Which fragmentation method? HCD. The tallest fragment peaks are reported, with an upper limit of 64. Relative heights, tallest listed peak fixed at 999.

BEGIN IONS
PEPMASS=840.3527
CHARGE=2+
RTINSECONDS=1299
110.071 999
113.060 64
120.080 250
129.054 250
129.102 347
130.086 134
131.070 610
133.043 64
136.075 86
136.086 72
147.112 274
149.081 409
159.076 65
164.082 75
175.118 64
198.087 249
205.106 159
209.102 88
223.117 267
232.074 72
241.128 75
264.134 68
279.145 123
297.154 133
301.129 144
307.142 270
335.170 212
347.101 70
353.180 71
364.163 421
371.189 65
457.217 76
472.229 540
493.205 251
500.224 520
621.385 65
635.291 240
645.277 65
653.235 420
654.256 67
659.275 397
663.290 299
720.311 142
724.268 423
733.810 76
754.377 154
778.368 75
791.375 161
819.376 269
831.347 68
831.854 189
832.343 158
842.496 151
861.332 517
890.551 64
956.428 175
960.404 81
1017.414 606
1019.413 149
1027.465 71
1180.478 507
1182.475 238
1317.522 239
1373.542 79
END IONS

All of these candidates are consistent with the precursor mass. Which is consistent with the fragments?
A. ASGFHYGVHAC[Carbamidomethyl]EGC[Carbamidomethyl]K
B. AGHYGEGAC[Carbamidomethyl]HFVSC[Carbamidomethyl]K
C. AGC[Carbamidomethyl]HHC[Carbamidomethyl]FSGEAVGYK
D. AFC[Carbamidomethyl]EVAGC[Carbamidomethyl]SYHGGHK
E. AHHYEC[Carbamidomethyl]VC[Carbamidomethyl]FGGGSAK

Candidate A: ASGFHYGVHAC[Carbamidomethyl]EGC[Carbamidomethyl]K. How many b and y ions match? 20 for A, 3 for B, 1 for C, 1 for D and 2 for E.

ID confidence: 99%
Labelled peaks: 147.11 = y1, 307.14 = y2, 364.16 = y3, 493.21 = y4, 653.24 = y5, 724.27 = y6, 861.33 = y7, 960.40 = y8, 1017.41 = y9, 1180.48 = y10, 1317.52 = y11, 659.28 = y11 2+, 159.08 = b2, 500.22 = b5, 663.29 = b6, 720.31 = b7, 819.38 = b8, 956.43 = b9, 1027.47 = b10, 1373.54 = b13, 129.10 = y1-H2O, 130.09 = y1-NH3, 198.09 = b3-H2O, 645.28 = b6-H2O, 472.23 = a5, 635.29 = a6, 791.38 = a8, 831.35 = parent-H2O 2+, 831.85 = parent-NH3 2+, 209.10 = HA internal, 232.07 = AC[Carbamidomethyl] internal, 301.13 = HY internal, 347.10 = C[Carbamidomethyl]EG internal, 457.22 = HYGV internal, 110.07 = imm(H), 120.08 = imm(F), 133.04 = imm(C(cam)), 136.08 = imm(Y)